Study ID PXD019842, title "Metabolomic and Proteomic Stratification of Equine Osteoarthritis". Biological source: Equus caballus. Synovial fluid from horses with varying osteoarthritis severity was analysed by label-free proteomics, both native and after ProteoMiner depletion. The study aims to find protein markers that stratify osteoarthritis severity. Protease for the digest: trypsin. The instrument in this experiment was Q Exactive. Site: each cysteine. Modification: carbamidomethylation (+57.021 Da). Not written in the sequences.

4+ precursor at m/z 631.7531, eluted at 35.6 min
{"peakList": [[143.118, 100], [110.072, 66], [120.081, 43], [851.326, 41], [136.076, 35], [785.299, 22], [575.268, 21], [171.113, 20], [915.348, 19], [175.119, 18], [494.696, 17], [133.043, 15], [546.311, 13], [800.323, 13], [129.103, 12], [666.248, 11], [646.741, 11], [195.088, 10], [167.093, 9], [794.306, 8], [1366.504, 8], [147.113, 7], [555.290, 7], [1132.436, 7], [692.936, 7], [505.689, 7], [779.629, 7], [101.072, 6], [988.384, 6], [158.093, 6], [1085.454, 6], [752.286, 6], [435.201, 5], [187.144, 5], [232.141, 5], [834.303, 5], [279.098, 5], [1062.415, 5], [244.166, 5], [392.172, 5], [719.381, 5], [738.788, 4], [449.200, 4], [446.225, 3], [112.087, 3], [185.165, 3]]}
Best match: AVYDRYSDDFCSGHGQCNCGR
Confidence: firm
Modifications: only the fixed ones | Intensity explained: 76% | Cleavages seen: 12 of 20 | Protein match: Integrin beta-like protein 1 (ITGBL1, A0A9L0SZM1) | Residues: 278-298 | Stretches of unproven order: A1-V2, Y3-D4, R5-D9, S12-G13, C17-N18
Fragment assignments:
y1 175.119
y2 232.141
y3 392.172
y5 666.248
y6 794.306
y7 851.326
y8 988.384
y8 2+ 494.696
y10 1132.436
y11 2+ 646.741
y19 3+ 785.299
b2 171.113
b4 449.200
b9 1085.454
y1-NH3 158.093
y7-NH3 834.303
a2 143.118
internal GH-CO 167.093
internal GH 195.088
internal YD 279.098
internal YDR 435.201
Q immonium 101.072
H immonium 110.072
R-NH3 immonium 112.087
F immonium 120.081
C(cam) immonium 133.043
Y immonium 136.076